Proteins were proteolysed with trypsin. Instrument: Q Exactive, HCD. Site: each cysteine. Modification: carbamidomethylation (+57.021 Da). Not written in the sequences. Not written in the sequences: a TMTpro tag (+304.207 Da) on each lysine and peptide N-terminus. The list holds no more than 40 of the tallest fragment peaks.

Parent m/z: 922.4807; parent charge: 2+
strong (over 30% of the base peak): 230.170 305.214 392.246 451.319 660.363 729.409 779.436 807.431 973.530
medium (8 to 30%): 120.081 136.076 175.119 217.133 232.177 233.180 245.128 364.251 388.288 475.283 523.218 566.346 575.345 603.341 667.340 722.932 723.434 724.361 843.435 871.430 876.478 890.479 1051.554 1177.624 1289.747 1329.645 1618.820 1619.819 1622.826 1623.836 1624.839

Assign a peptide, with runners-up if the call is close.
SM(ox)QGFPFYDK, probability 99%

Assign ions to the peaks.
y1 +K 451.32
y2 +D 566.35
y3 +Y 729.41
y4 +F 876.48
y5 +P 973.53
y7 +GF 1177.62
b1 +S 392.25
b3 +M(ox)Q 667.34
b4 +G 724.36
b5 +F 871.43
b2-CH4SO 475.28
b3-CH4SO 603.34
b4-CH4SO 660.36
b5-CH4SO 807.43
b7-CH4SO 1051.55
b9-CH4SO 1329.65
a1 364.25
a5 843.44
precursor-CH4SO 2+ 890.48
internal FP-CO 217.13
internal FP 245.13
internal PFYD 523.22
immonium F 120.08
immonium Y 136.08
cleaved tag 305.21

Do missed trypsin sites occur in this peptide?
Missed cleavages: none.

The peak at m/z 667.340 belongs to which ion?
m/z 667.340: b3, the first 3 residues (SMQ), charge 1+.

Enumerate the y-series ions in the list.
y1, y2, y3, y4, y5 and y7.